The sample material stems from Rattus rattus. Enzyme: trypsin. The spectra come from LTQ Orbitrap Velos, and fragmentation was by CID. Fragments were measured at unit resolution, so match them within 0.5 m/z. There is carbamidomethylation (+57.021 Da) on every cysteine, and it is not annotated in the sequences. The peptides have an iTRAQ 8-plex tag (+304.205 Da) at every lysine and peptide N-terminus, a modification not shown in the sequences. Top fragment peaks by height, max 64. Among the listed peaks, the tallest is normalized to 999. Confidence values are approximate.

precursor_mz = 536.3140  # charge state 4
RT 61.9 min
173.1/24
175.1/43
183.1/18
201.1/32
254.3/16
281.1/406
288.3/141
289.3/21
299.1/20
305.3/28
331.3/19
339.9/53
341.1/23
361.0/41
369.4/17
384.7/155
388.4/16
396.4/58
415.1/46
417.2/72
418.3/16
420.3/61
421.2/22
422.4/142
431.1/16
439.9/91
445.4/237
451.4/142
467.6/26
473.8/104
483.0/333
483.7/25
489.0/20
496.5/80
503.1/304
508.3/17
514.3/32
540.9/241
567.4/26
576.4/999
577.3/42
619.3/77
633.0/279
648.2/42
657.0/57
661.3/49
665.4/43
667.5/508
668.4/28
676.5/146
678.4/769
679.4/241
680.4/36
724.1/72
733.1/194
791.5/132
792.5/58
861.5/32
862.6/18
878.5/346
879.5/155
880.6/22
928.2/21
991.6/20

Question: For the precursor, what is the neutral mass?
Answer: Neutral mass = 4 × (m/z − 1.00728) = 2141.227 Da.

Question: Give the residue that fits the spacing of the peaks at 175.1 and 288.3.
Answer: Here the gap is 113.2, a match for leucine or isoleucine (L/I) with its residue mass of 113.1.

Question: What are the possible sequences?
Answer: DIDKALSIFNELR
Est. probability: 99%

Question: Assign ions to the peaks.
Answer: y1 = 175.1, y2 = 288.3, y5^2 = 339.9, y6^2 = 396.4, y3 = 417.2, y3 13C = 418.3, b1 = 420.3, b1 13C = 421.2, y7^2 = 439.9, y8^2 = 496.5, y4-17 = 514.3, b4^2 = 540.9, b5^2 = 576.4, b6^2 = 633.0, b7-18^2 = 667.5, b7^2 = 676.5, y5 = 678.4, y5 13C = 679.4, b8^2 = 733.1, y6 = 791.5, y6 13C = 792.5, y7-17 = 861.5, y7-17 13C = 862.6, y7 = 878.5, y7 13C = 879.5, b11^2 = 928.2, y8 = 991.6

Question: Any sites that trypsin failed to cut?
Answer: After K4; 1 in total.

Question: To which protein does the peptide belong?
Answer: Cell division cycle 23 (Cdc23, A0A8I6AB31, Rattus norvegicus), residues 278 to 290.

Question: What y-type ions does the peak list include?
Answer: y1, y2, y3, y5, y6, y7 and y8.